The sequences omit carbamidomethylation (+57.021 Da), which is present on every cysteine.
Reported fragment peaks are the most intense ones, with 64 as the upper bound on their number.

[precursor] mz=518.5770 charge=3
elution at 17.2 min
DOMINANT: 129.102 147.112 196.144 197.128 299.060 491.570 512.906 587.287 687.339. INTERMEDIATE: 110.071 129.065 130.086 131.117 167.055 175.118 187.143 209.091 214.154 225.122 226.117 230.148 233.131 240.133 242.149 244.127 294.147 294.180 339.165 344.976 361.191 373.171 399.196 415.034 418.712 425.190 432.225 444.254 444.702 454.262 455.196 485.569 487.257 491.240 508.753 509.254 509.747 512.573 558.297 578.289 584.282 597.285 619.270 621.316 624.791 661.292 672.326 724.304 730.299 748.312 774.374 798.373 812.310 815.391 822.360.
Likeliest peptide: QIDKEKEEEMM[Oxidation]K (very likely); or QIDKEKEEEM[Oxidation]MK (long shot)
These differ only in where the modification sits.
Monoisotopic mass: 1552.7113 Da
Intensity explained: 28%
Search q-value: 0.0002
Protein match: Small ribosomal subunit protein mS26 (MEDL_19207, A0A8S3R9F0)
Residues: 137-148
Organism: Mytilus edulis
Measured neutral mass: 1552.709 Da
Peak assignments for the first candidate:
129.102  y1-H2O
130.086  y1-NH3
147.112  y1
214.154  a2
225.122  b2-NH3
230.148  y2-CH4SO
242.149  b2
294.147  y2
339.165  b3-H2O
361.191  y3-CH4SO
425.190  y3
512.573  precursor-H2O+++
597.285  b5-NH3
619.270  y5-CH4SO
748.312  y6-CH4SO
812.310  y6

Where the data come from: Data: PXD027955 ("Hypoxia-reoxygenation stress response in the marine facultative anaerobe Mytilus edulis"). This one is from Mytilus edulis. Sample conditions: material: digestive gland mitochondria; extract: phosphoprotein enrichment; treatment: normoxic control. For digestion, trypsin was used. The instrument used was Q Exactive.